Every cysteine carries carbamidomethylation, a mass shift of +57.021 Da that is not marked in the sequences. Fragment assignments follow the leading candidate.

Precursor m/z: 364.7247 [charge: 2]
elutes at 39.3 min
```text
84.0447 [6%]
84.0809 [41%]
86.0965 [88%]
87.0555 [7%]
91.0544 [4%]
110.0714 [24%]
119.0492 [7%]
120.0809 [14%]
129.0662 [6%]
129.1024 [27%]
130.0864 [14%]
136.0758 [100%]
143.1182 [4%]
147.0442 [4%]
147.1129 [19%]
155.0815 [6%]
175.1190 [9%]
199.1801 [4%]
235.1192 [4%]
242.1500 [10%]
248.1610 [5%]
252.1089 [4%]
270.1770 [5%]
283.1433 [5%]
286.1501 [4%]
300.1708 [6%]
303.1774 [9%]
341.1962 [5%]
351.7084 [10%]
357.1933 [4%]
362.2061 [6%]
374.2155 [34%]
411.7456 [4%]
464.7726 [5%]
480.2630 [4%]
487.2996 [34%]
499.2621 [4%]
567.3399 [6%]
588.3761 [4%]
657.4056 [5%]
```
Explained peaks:
175.12,y1 +R
303.18,y3 +GA
374.22,y4 +A
487.30,y5 +I
657.41,y7 +GI
129.07,b2 +AG
242.15,b3 +I
286.15,y3-NH3
86.10,imm(L/I)
Best match: AGIIAGAR
Confidence in the match: near certain
Alternatives: none
Modifications: none | Molecular formula: C31H57N11O9 | Monoisotopic mass: 727.4341 Da | Precursor mass error: +1.1 ppm | Cleavages seen: 6 of 7 | Stretches of unproven order: G6-A7

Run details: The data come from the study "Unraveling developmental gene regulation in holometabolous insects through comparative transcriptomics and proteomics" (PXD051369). The biological source of the sample is Bombyx mori. Sample conditions: material: whole animal; time: egg, freshly laid (white); stage: egg. The protein sample was treated with trypsin for digestion. The peptide ions were fragmented by HCD; the mass spectrometer was Orbitrap Exploris 480.